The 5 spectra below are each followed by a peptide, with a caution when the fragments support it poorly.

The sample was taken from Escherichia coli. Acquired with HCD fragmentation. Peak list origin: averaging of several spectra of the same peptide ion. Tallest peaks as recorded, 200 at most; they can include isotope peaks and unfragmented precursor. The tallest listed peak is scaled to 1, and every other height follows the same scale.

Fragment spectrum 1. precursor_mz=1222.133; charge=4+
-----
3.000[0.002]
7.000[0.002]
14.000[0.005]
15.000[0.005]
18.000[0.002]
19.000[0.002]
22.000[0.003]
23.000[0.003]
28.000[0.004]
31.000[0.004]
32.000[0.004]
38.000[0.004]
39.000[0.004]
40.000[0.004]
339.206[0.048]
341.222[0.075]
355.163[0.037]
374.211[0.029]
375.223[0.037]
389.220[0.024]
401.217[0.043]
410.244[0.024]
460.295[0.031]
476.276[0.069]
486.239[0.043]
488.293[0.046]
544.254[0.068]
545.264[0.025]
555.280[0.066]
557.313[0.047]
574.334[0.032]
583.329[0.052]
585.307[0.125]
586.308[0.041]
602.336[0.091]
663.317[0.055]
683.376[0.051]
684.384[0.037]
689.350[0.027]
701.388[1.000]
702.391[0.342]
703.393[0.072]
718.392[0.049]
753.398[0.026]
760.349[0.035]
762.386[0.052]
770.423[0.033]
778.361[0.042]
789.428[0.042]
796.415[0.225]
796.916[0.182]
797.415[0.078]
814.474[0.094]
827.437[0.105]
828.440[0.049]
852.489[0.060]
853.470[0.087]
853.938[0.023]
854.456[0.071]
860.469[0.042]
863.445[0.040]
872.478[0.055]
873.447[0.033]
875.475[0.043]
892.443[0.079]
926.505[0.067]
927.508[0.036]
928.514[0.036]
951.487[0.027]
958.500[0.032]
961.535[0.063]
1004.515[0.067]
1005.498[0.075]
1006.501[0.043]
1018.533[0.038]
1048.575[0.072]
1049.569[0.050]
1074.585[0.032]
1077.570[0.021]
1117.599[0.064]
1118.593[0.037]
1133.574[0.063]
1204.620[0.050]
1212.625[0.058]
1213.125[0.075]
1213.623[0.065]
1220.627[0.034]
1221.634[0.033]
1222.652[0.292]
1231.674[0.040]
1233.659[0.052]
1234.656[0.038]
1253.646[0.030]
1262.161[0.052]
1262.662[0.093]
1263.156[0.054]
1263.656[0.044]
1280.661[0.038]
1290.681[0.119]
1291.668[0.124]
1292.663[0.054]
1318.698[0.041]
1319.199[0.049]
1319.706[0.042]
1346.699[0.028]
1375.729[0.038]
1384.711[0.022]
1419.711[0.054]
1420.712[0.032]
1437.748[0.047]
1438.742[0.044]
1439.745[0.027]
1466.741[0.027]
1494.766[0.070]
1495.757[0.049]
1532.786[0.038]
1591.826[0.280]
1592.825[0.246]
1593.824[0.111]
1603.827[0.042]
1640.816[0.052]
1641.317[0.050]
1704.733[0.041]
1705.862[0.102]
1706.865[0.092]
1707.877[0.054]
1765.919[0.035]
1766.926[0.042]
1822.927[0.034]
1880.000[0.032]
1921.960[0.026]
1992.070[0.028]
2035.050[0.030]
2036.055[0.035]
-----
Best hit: AGLVFNPATPLSYLDYVMDKLDVILLMSVN(deam)PGFGGQSFIPQTLDK
Posterior probability: 90%
Other possibilities: none found
Intensity explained: 66%
Cleavages seen: 20 of 44
Peaks accounted for:
- internal IPQ, 339.206
- b4, 341.222
- y3, 375.223
- a5, 460.295
- y4, 476.276
- b5, 488.293
- internal PGFGGQ, 544.254
- internal PGFGGQ isotope, 545.264
- internal PQTLD, 555.280
- a6, 574.334
- b6-NH3, 585.307
- b6-NH3 isotope, 586.308
- b6, 602.336
- y6-H2O, 683.376
- y6-H2O isotope, 684.384
- internal PLSYLD, 689.350
- y6, 701.388
- y6 isotope, 702.391
- y6 2nd isotope, 703.393
- b8-NH3, 753.398
- b8, 770.423
- y15++, 796.415
- y15++ isotope, 796.916
- y15++ 2nd isotope, 797.415
- y7, 814.474
- b9-H2O, 853.470
- y16++, 853.938
- b9-NH3, 854.456
- y8, 961.535
- y9, 1048.575
- y9 isotope, 1049.569
- b22++, 1212.625
- b22++ isotope, 1213.125
- b22++ 2nd isotope, 1213.623
- y23++, 1231.674
- y11, 1233.659
- y11 isotope, 1234.656
- b23-NH3++, 1253.646
- b23++, 1262.161
- b23++ isotope, 1262.662
- b23++ 2nd isotope, 1263.156
- b23++ 3rd isotope, 1263.656
- y24-NH3++, 1280.661
- y12, 1290.681
- y12 isotope, 1291.668
- y12 2nd isotope, 1292.663
- b24++, 1318.698
- b24++ isotope, 1319.199
- b24++ 2nd isotope, 1319.706
- y13, 1437.748
- y13 isotope, 1438.742
- y13 2nd isotope, 1439.745
- y40+++, 1466.741
- y14, 1494.766
- y14 isotope, 1495.757
- y28++, 1532.786
- y15, 1591.826
- y15 isotope, 1592.825
- y15 2nd isotope, 1593.824
- b16-NH3, 1705.862
- b16-NH3 isotope, 1706.865
- b16-NH3 2nd isotope, 1707.877

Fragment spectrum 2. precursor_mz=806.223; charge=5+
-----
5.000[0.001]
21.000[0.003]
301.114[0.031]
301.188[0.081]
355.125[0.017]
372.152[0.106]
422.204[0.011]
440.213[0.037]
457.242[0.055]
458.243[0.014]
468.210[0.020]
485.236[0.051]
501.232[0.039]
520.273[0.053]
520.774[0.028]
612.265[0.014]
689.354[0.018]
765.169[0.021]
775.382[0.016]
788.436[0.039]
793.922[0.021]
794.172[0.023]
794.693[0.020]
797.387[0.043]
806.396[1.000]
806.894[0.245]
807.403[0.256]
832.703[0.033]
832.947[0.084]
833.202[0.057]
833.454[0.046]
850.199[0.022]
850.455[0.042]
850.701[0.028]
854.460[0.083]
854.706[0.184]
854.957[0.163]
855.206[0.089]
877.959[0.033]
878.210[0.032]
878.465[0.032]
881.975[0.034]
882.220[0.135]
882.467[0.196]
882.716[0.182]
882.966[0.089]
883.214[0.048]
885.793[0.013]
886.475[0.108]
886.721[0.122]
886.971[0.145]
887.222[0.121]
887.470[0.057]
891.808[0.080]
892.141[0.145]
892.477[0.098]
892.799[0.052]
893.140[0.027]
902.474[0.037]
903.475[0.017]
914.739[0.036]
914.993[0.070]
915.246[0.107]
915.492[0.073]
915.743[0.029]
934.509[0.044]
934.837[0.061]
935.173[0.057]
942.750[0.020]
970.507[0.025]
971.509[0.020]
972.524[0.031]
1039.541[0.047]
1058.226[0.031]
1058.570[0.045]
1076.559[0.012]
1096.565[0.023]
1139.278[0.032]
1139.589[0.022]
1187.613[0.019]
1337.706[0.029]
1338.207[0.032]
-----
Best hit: AGDQIQSGVDAAIKPGNTLPMRNIPVGSTVHNVEMKPGK
Posterior probability: 60%
Other possibilities: other - 40%
Peaks accounted for:
- y3, 301.188
- b4-NH3, 355.125
- b4, 372.152
- a5, 457.242
- a5 isotope, 458.243
- b5-NH3, 468.210
- b5, 485.236
- y9++, 520.273
- y9++ isotope, 520.774
- y7, 788.436
- y25+++, 891.808
- y25+++ isotope, 892.141
- y25+++ 2nd isotope, 892.477
- y25+++ 3rd isotope, 892.799
- y8, 902.474
- y8 isotope, 903.475
- y26+++, 934.509
- y26+++ isotope, 934.837
- y26+++ 2nd isotope, 935.173
- y9, 1039.541

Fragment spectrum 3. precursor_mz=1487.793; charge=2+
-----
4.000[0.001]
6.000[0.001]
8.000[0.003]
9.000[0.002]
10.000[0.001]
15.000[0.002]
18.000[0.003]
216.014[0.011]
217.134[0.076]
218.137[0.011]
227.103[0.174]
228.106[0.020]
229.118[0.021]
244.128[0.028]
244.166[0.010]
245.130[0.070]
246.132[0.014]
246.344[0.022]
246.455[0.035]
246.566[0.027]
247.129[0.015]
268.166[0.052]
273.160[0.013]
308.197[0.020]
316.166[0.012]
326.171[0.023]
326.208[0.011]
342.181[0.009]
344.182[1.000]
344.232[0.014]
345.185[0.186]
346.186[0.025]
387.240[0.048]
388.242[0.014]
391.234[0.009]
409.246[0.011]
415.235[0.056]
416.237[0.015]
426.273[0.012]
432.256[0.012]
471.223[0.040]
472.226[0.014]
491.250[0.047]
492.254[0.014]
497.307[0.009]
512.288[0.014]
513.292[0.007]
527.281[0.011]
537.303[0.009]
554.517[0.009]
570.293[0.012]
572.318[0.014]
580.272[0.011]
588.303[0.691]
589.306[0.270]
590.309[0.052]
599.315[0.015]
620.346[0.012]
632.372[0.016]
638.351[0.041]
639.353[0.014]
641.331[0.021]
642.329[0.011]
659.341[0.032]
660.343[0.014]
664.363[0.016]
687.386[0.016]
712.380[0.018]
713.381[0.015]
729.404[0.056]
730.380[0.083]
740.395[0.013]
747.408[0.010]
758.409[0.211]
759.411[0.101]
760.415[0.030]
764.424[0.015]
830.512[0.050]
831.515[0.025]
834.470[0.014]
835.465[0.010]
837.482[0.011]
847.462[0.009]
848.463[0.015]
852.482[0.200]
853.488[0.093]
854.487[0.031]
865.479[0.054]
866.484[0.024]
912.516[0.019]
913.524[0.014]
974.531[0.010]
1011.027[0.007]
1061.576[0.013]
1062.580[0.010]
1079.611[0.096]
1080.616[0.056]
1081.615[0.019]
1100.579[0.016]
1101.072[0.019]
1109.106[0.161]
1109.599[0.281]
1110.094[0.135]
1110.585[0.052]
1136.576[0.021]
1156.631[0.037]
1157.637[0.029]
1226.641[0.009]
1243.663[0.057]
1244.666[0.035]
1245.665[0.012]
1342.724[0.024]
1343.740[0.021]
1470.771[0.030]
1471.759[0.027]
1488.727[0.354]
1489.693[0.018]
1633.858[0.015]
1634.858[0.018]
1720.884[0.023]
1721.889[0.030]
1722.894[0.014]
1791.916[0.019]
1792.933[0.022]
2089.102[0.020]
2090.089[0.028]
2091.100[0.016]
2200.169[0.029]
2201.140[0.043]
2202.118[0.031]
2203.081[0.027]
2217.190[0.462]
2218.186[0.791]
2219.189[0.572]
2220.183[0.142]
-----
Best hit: AIM(ox)VNGRVVNIASYQVSPNDVVSIREK
Posterior probability: 90%
Other possibilities: none found
Intensity explained: 44%
Cleavages seen: 11 of 26
Peaks accounted for:
- b3-CH4SO, 268.166
- y3-NH3, 415.235
- y3-NH3 isotope, 416.237
- internal VVNI, 426.273
- y3, 432.256
- y5, 632.372
- b7-H2O, 740.395
- b7, 758.409
- b7 isotope, 759.411
- b7 2nd isotope, 760.415
- y7, 830.512
- y7 isotope, 831.515
- y20-NH3++, 1100.579
- y20-NH3++ isotope, 1101.072
- y20++, 1109.106
- y20++ isotope, 1109.599
- y20++ 2nd isotope, 1110.094
- y20++ 3rd isotope, 1110.585
- y10, 1156.631
- y10 isotope, 1157.637
- y11-NH3, 1226.641
- y11, 1243.663
- y11 isotope, 1244.666
- y11 2nd isotope, 1245.665
- y12, 1342.724
- y12 isotope, 1343.740
- y13, 1470.771
- y13 isotope, 1471.759
- y14, 1633.858
- y14 isotope, 1634.858
- y15, 1720.884
- y15 isotope, 1721.889
- y15 2nd isotope, 1722.894
- y16, 1791.916
- y16 isotope, 1792.933
- y20-NH3, 2200.169
- y20-NH3 isotope, 2201.140
- y20-NH3 2nd isotope, 2202.118
- y20, 2217.190
- y20 isotope, 2218.186
- y20 2nd isotope, 2219.189
- y20 3rd isotope, 2220.183

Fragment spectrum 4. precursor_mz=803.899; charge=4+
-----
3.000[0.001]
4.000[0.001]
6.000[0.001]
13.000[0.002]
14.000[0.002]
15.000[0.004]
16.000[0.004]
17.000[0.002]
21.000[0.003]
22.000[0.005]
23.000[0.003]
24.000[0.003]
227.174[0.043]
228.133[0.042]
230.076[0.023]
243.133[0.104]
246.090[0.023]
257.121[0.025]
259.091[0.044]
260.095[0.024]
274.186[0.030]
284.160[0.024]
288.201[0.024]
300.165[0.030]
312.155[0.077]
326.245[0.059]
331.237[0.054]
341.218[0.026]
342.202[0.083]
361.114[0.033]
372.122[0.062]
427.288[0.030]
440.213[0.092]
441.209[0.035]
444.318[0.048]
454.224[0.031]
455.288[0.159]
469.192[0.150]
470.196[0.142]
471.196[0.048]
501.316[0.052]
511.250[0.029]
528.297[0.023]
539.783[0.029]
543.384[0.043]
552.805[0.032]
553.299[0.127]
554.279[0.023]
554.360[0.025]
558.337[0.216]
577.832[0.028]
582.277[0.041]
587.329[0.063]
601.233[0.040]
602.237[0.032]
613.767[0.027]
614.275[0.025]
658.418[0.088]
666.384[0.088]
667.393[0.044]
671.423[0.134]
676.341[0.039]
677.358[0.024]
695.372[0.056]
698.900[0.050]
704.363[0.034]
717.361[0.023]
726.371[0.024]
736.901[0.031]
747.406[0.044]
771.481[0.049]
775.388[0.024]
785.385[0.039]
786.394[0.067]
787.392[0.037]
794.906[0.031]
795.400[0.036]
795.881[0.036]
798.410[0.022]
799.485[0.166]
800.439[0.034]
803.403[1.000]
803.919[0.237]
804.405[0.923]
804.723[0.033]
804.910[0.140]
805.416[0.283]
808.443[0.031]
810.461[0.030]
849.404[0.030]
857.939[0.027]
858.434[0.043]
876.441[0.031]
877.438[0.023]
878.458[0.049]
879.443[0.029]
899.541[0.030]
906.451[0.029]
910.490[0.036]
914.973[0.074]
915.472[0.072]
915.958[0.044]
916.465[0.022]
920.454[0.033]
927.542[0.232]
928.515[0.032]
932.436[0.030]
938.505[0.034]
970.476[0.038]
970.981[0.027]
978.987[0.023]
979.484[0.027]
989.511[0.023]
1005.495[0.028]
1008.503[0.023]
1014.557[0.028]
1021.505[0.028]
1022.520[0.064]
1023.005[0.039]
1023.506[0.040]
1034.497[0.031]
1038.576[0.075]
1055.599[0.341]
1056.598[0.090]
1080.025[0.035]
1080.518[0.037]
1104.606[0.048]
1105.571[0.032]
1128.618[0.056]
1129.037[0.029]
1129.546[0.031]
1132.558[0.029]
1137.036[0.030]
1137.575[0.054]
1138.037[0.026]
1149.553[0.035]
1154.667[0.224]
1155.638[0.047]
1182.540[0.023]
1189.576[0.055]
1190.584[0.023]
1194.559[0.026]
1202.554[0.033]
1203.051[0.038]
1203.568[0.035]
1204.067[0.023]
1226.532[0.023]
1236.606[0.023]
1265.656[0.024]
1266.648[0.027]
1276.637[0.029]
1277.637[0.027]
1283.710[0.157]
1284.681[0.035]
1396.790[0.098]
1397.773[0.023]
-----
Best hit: AAPDVQLLMN(deam)DSQNDQSKQNDQIDVLLAK
Posterior probability: 98%
Other possibilities: none found
Intensity explained: 15%
Cleavages seen: 19 of 28
Peaks accounted for:
- y3, 331.237
- y4-NH3, 427.288
- y4, 444.318
- b5, 454.224
- y5, 543.384
- b6, 582.277
- y6, 658.418
- b7-H2O, 677.358
- b7, 695.372
- y7, 771.481
- y14++, 800.439
- b8, 808.443
- y15-NH3++, 849.404
- y15++, 857.939
- y15++ isotope, 858.434
- y8, 899.541
- y16-NH3++, 906.451
- y16++, 914.973
- y16++ isotope, 915.472
- y24+++, 920.454
- b18-NH3++, 970.476
- b18-NH3++ isotope, 970.981
- b18++, 978.987
- b18++ isotope, 979.484
- y9, 1014.557
- y18++, 1022.520
- y18++ isotope, 1023.005
- y18++ 2nd isotope, 1023.506
- b19-NH3++, 1034.497
- y19++, 1080.025
- y19++ isotope, 1080.518
- y10, 1128.618
- y20-NH3++, 1129.037
- y20-NH3++ isotope, 1129.546
- y20++, 1137.575
- y21-NH3++, 1194.559

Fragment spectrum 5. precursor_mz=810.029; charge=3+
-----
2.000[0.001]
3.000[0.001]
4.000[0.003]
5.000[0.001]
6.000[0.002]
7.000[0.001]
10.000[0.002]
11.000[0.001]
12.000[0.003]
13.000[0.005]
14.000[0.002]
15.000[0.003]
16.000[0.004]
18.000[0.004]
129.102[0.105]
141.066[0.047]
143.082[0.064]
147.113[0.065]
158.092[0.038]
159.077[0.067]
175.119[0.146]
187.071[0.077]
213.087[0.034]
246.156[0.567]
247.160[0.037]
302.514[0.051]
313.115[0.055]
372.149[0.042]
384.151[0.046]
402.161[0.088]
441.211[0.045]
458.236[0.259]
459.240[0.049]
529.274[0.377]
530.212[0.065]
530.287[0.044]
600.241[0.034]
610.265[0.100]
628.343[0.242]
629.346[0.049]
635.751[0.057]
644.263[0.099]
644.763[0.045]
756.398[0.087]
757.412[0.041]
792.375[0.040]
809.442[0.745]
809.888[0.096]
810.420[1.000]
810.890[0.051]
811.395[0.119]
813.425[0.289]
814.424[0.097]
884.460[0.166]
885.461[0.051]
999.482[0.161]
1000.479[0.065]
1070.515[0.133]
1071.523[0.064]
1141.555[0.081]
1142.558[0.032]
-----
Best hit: ADSGAQSNN(deam)GQANAAADAGQVAPDAR
Posterior probability: 70%
Other possibilities: ADSGAQSN(deam)NGQANAAADAGQVAPDAR - 15%; ADSGAQSNNGQAN(deam)AAADAGQVAPDAR - 10%
Too few site-determining ions to place the modification firmly.
Peaks accounted for, assuming the first:
- internal AA, 143.082
- y1-NH3, 158.092
- a2, 159.077
- y1, 175.119
- b2, 187.071
- internal PD, 213.087
- y2, 246.156
- y2 isotope, 247.160
- b4-H2O, 313.115
- internal N(deam)GQA, 372.149
- b5-H2O, 384.151
- b5, 402.161
- y4-NH3, 441.211
- y4, 458.236
- y4 isotope, 459.240
- y5, 529.274
- b6, 530.212
- y6, 628.343
- y6 isotope, 629.346
- y7, 756.398
- y7 isotope, 757.412
- y8, 813.425
- y8 isotope, 814.424
- y9, 884.460
- y9 isotope, 885.461
- y10, 999.482
- y10 isotope, 1000.479
- y11, 1070.515
- y11 isotope, 1071.523
- y12, 1141.555
- y12 isotope, 1142.558